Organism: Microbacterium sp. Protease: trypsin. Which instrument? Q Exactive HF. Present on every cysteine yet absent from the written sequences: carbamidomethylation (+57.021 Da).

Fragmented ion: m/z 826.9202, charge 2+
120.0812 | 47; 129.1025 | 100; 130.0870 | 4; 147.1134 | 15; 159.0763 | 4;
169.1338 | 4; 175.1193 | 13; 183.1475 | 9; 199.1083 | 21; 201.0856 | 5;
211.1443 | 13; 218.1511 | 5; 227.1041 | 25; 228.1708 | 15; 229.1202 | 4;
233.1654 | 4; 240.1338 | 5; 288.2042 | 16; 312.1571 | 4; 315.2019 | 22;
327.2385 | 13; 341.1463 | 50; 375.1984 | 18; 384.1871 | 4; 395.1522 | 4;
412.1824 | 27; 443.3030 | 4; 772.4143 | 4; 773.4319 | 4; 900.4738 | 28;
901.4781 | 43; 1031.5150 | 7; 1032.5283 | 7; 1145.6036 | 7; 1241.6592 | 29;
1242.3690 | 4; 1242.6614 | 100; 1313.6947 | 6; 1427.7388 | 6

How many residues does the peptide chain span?
Number of residues: 15.

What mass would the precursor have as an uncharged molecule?
It comes to 1651.826 Da, via (m/z − 1.00728) × 2.

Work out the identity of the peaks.
y1+	175.1193
a2+	199.1083
b2+	227.1041
b3+	341.1463
y3+	375.1984
a4+	384.1871
b4-NH3+	395.1522
b4+	412.1824
y8+	900.4738
y9+	1031.5150
b10-H2O+	1032.5283
b11-H2O+	1145.6036
y11+	1241.6592

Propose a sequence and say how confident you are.
PENAPLMPVTIDAER (confidence 99%)

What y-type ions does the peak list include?
y1, y3, y8, y9 and y11.

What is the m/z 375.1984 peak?
Peak at m/z 375.1984, assigned y3+: the last 3 residues (AER), charge 1+.

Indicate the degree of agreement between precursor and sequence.
Theoretical m/z 826.9193; mass error +1.1 ppm.

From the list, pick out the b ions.
b2, b3 and b4.